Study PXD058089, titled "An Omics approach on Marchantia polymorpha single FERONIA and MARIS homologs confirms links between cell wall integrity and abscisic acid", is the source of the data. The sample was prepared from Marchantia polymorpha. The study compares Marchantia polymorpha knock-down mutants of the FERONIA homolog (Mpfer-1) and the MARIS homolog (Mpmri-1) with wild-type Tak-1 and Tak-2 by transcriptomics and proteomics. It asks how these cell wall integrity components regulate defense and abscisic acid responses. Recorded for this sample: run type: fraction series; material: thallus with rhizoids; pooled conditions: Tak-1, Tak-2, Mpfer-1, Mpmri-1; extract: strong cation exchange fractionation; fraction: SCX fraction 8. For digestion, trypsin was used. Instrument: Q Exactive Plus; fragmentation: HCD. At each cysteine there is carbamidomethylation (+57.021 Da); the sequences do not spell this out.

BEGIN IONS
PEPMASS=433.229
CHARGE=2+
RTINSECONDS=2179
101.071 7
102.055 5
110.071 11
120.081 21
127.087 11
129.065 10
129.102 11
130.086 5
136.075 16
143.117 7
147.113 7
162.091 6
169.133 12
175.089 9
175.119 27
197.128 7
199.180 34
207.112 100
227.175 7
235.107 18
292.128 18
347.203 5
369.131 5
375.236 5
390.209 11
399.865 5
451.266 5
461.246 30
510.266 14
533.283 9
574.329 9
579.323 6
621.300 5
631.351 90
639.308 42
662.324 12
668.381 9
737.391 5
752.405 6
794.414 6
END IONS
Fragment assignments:
m/z 175.12: y1 +R
m/z 390.21: y3 +SQ
m/z 461.25: y4 +A
m/z 574.33: y5 +L
m/z 631.35: y6 +G
m/z 235.11: b2 +SF
m/z 292.13: b3 +G
m/z 207.11: a2
m/z 101.07: imm. Q
m/z 120.08: imm. F
Shortlist:
- SFGLASQR, 99%
Molecular formula: C37H60N12O12
Theoretical neutral mass: 864.4454 Da
Source protein: C2 domain-containing protein (AXG93_1783s1160, A0A176VCT9)
Residues: 436-443
Protein's organism: Marchantia polymorpha
Neutral mass: 864.443 Da